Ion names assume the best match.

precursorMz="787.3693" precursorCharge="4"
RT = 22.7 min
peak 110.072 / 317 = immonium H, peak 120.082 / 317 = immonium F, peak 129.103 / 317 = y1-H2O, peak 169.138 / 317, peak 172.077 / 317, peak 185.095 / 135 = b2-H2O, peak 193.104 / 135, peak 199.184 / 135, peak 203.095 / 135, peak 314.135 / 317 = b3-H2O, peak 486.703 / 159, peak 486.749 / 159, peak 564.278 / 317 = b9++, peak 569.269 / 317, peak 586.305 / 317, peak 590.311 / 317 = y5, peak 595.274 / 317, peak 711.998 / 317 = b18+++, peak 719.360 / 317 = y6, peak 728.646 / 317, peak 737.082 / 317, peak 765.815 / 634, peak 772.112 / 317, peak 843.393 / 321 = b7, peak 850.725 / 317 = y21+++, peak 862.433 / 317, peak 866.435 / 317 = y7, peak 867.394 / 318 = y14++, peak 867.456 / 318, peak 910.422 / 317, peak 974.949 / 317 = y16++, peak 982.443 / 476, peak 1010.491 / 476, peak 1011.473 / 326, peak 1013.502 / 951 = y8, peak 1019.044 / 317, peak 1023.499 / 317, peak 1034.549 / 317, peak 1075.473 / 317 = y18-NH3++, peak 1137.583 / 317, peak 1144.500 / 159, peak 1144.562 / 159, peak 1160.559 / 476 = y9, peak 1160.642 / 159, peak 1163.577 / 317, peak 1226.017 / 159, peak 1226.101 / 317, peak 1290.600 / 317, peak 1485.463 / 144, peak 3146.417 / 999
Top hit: TTEQHVFHFASQAHNNHFFFEQLSDK, 90%
Formula: C143H196N40O42
Monoisotopic mass: 3145.4431 Da
Error: +1.6 ppm
Bonds covered: 10 of 25
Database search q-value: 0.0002
Neutral mass: 3145.448 Da
Order not shown by the fragments: T1-H5, V6-F7, H8-F9, S11-Q12, A13-H17, Q22-K26

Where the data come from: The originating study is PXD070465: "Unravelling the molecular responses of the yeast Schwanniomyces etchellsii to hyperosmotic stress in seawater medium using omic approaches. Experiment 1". The protease used was trypsin. Instrument for these spectra: TripleTOF 6600+.